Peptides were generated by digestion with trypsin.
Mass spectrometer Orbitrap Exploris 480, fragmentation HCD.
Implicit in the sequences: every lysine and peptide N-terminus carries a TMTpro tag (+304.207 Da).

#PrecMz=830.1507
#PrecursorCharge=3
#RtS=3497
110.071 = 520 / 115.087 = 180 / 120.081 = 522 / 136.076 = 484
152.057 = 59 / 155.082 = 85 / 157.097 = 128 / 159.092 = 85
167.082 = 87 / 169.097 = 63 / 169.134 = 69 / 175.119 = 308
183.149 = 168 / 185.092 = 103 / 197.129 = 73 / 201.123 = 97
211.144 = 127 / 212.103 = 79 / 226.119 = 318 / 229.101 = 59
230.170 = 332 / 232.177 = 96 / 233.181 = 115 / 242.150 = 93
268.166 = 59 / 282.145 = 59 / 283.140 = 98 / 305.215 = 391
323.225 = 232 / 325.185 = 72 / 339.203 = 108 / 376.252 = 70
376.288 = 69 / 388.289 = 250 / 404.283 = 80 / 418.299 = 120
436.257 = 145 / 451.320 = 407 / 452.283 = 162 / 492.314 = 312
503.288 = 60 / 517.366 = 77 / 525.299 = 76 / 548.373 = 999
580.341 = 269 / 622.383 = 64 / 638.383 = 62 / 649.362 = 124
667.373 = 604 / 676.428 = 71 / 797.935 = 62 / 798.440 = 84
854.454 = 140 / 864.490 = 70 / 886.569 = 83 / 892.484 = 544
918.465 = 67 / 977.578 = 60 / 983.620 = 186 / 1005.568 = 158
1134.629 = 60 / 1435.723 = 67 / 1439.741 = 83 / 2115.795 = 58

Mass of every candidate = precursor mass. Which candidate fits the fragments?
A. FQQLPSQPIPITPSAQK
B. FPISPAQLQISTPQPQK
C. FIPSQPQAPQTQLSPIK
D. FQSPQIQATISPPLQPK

FQSPQIQATISPPLQPK (D). The b and y ions that match come to 4 for A, 3 for B, 2 for C and 11 for D.

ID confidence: 0.99
Peaks accounted for: y1 451.320, y2 548.373, y3 676.428, y5 886.569, y6 983.620, y6^2+ 492.314, b1 452.283, b2 580.341, b3 667.373, b5 892.484, b6 1005.568, b3-H2O 649.362, a5 864.490, a6 977.578, internal SP-CO 157.097, internal SP-H2O 167.082, internal PL-CO 183.149, internal SP 185.092, internal IS 201.123, internal PL 211.144, internal PQ 226.119, internal QI 242.150, internal SPP 282.145, internal PQI 339.203, internal PPLQ 436.257, Imm-F 120.081, whole tag 305.215